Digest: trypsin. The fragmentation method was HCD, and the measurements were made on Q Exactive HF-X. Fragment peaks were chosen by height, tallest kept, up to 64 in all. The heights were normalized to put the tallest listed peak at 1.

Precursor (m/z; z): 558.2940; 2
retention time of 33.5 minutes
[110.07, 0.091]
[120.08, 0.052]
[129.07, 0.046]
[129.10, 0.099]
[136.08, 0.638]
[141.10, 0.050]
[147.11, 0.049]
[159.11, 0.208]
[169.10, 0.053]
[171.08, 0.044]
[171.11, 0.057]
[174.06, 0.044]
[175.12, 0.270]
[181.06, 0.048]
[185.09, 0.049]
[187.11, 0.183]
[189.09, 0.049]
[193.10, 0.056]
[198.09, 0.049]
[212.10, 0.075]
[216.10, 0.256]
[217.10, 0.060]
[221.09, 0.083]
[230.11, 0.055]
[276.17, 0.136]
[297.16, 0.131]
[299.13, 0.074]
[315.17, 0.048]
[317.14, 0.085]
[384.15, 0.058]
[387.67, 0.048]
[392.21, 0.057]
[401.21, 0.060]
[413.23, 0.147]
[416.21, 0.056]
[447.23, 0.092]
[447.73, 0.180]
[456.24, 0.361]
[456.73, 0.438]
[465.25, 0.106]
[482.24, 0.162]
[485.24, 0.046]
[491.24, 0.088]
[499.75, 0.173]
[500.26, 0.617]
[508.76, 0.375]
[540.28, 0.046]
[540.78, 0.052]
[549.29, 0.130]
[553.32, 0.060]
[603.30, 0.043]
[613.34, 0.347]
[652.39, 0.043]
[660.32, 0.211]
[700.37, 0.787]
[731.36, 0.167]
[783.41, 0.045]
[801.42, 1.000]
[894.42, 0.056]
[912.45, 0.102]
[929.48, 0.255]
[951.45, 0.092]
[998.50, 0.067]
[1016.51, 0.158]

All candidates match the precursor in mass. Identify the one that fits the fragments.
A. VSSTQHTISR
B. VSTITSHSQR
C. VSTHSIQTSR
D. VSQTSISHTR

Choice D, VSQTSISHTR.

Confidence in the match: 99%
Fragment matches: y7 = 801.42, y6 = 700.37, y4 = 500.26, y8-NH3^2 = 456.73, y9^2 = 508.76, y8-H2O^2 = 456.24, y5 = 613.34, y1 = 175.12, internal-SQ = 216.10, y8 = 929.48, a2 = 159.11, b2 = 187.11, y9-H2O^2 = 499.75, y9 = 1016.51, y3 = 413.23, y2 = 276.17, b3-H2O = 297.16, precursor-H2O^2 = 549.29, y8^2 = 465.25, y8-NH3 = 912.45, H immonium = 110.07, internal-SQT = 317.14, internal-QT-H2O = 212.10, internal-SQT-H2O = 299.13, y9-H2O = 998.50, y7^2 = 401.21, y7-H2O^2 = 392.21, b4 = 416.21, internal-QT = 230.11, b2-H2O = 169.10, internal-TS = 189.09, internal-SQ-H2O = 198.09, b3 = 315.17, b5-H2O = 485.24, y7-H2O = 783.41, internal-TS-H2O = 171.08